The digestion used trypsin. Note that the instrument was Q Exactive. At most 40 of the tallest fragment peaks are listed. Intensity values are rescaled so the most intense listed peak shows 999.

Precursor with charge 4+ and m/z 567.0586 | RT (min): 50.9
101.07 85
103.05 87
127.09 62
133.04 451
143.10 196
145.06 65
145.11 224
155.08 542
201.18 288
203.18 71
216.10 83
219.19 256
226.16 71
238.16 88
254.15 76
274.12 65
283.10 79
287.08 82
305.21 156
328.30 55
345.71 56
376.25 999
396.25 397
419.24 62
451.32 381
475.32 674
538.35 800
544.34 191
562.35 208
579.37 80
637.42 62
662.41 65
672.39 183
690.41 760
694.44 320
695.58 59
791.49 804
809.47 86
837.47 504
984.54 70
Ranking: {"[+304.2054]-AVSQFFSGSC[+57.0215]VPGVSK[+304.2054]": 0.99}
Modifications: an iTRAQ 8-plex tag on the N-terminus, carbamidomethylation on C10 and an iTRAQ 8-plex tag on K16
Elemental formula: C87[13C]14H161N25[15N]2O29S
Precursor mass error: -1.4 ppm
Bond coverage: 11 of 15
Precursor neutral mass: 2264.205 Da
Interpreted peaks:
* 451.32 = y1
* 538.35 = y2
* 637.42 = y3
* 694.44 = y4
* 791.49 = y5
* 396.25 = y5++
* 376.25 = b1
* 475.32 = b2
* 562.35 = b3
* 690.41 = b4
* 837.47 = b5
* 984.54 = b6
* 544.34 = b3-H2O
* 672.39 = b4-H2O
* 127.09 = internal PG-CO
* 145.06 = internal SG
* 155.08 = internal PG
* 216.10 = internal SQ
* 254.15 = internal VPG
* 101.07 = Imm-Q
* 133.04 = Imm-C(cam)